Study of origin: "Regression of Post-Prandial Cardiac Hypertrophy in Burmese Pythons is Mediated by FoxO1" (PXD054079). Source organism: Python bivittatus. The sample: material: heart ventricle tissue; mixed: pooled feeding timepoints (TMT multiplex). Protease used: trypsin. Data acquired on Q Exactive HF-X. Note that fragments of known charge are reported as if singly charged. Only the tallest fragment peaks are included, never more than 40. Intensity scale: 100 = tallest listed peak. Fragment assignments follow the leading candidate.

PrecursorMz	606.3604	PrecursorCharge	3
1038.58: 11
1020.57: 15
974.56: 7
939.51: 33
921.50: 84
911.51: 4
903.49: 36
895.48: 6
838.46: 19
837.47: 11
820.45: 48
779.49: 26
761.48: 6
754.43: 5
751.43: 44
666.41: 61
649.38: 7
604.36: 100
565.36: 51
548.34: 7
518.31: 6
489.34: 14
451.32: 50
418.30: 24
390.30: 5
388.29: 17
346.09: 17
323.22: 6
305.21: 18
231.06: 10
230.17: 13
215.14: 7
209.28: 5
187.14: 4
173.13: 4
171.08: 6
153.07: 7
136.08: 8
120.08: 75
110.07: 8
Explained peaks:
451.32,y1 +K(+304.21)
565.36,y2 +N
666.41,y3 +T
779.49,y4 +L
418.30,b1 +(+304.21)-I
489.34,b2 +A
604.36,b3 +D
751.43,b4 +F
838.46,b5 +S
939.51,b6 +T
1038.58,b7 +V
548.34,y2-NH3
649.38,y3-NH3
761.48,y4-H2O
820.45,b5-H2O
921.50,b6-H2O
1020.57,b7-H2O
390.30,a1
911.51,a6
187.14,int. LT-CO
215.14,int. LT
120.08,imm. F
305.21,cleaved tag
Putative peptide: (+304.21)-IADFSTVLTNK(+304.21) (confidence 99%)
Precursor error: +0.1 ppm
Intensity explained: 81%
Backbone bonds with an ion: 10 of 10
Source protein: Titin (TTN, A0A9F5I8Y1)
Protein's organism: Python bivittatus
Neutral mass: 1816.059 Da